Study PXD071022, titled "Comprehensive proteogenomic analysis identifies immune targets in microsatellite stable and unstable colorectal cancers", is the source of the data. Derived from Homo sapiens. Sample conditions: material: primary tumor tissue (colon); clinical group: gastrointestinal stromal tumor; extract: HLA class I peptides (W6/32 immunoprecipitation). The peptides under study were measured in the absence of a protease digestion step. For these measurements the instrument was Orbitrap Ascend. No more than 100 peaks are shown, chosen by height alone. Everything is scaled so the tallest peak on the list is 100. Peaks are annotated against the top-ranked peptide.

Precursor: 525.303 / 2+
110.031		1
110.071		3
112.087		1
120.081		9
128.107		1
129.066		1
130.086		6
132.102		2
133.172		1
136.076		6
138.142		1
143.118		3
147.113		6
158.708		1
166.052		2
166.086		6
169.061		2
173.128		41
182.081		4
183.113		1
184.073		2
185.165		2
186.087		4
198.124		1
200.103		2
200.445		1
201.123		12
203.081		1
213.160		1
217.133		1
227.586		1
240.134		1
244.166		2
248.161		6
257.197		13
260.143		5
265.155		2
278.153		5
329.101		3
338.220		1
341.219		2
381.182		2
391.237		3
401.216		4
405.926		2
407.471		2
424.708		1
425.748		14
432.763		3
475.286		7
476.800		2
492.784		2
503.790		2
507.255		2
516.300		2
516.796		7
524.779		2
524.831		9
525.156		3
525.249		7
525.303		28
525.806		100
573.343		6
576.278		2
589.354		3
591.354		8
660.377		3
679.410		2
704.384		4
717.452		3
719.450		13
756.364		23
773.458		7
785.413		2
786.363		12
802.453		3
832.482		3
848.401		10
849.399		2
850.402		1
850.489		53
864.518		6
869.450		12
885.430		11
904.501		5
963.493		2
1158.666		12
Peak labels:
- 147.11: y1 +K
- 248.16: y2 +T
- 589.35: y5 +DII
- 717.45: y6 +K
- 864.52: y7 +F
- 432.76: y7++
- 186.09: b2 +GQ
- 576.28: b5 +FKD
- 802.45: b7 +II
- 130.09: y1-NH3
- 169.06: b2-NH3
- 785.41: b7-NH3
- 516.30: precursor-H2O++
- 525.30: precursor++
- 120.08: imm F
Likeliest peptide: GQFKDIITK (prob. 99%)
Modifications: none
Formula: C48H80N12O14
Theoretical neutral mass: 1048.5917 Da
Explained intensity: 15%
Bonds covered: 6 of 8
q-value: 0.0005